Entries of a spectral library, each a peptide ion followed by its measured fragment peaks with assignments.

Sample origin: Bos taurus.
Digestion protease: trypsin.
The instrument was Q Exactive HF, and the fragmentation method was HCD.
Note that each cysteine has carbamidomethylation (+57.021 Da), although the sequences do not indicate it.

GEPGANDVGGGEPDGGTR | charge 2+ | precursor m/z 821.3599
[115.803,6%]
[131.321,6%]
[136.075,8%]
[145.066,7%]
[145.097,7%]
[155.081,15%] <int(PG)>
[175.119,51%] <y1>
[177.120,6%]
[226.089,6%]
[226.121,18%]
[227.480,11%]
[227.507,10%]
[258.110,7%]
[258.142,10%]
[290.095,6%]
[298.531,7%]
[330.868,6%]
[340.159,11%] <int(PGAN)>
[387.192,9%]
[390.210,33%] <y4>
[404.210,11%]
[410.167,8%]
[412.178,10%] <b5>
[415.182,9%]
[416.188,10%]
[427.751,8%]
[437.180,7%]
[438.161,15%]
[455.191,34%] <int(PGAND)>
[512.783,9%]
[513.289,10%]
[519.295,10%]
[520.299,16%]
[537.231,11%]
[602.287,38%] <y6>
[656.263,7%]
[719.811,11%] <y16-NH3(2+)>
[725.314,7%]
[728.326,92%] <y16(2+)>
[731.362,7%]
[758.420,18%]
[777.390,11%]
[788.361,14%] <y8>
[803.400,25%]
[804.385,43%]
[813.387,13%]
[845.380,23%] <y9>
[867.423,7%]
[902.396,100%] <y10>
[904.428,7%]
[906.965,17%]
[1001.464,26%] <y11>
[1023.547,7%]
[1024.556,19%]
[1026.571,9%]
[1116.493,18%] <y12>
[1230.538,27%] <y13>
[1358.584,13%] <y15>
[1456.667,7%]
Match confidence: secure

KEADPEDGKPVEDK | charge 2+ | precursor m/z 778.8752
[123.731,4%]
[129.102,20%] <y1-H2O>
[147.113,12%] <y1>
[166.060,4%]
[169.133,4%]
[199.108,7%]
[237.135,10%]
[240.134,20%] <b2-H2O>
[241.119,4%] <b2-NH3>
[258.146,8%] <b2>
[262.140,18%] <y2>
[301.186,4%] <a3>
[311.170,4%] <b3-H2O>
[329.183,9%] <b3>
[338.178,4%]
[342.127,5%] <int(DPE)>
[373.172,13%] <y3-H2O>
[391.182,12%] <y3>
[398.203,4%] <int(DGKP)>
[426.196,6%] <b4-H2O>
[427.181,8%] <b4-NH3>
[441.199,8%] <int(PVED)>
[444.208,83%] <b4>
[527.245,23%] <int(PEDGK)>
[557.272,15%] <y10(2+)>
[569.289,5%] <y5-H2O>
[587.302,59%] <y5>
[592.257,7%]
[614.792,4%] <y11(2+)>
[620.285,5%]
[650.305,6%] <y12(2+)>
[655.806,4%]
[660.331,4%]
[670.304,4%] <b6>
[705.820,15%] <b13(2+)>
[714.831,14%] <y13(2+)>
[723.366,7%]
[746.877,10%]
[769.391,5%]
[769.870,14%] <p-H2O(2+)>
[770.369,16%] <p-NH3(2+)>
[770.860,6%]
[772.417,27%] <y7>
[785.329,16%] <b7>
[842.358,3%] <b8>
[852.407,7%]
[853.398,5%]
[887.442,11%] <y8>
[967.441,11%]
[970.445,20%] <b9>
[985.444,5%]
[1081.540,6%]
[1095.529,12%] <y10-H2O>
[1113.538,100%] <y10>
[1166.563,5%] <b11>
[1167.551,4%]
[1218.609,7%]
[1228.562,9%] <y11>
[1295.601,7%] <b12>
[1299.599,18%] <y12>
[1319.630,8%]
[1410.654,7%] <b13>
[1411.624,4%] <y13-NH3>
[1428.649,12%] <y13>
Match confidence: secure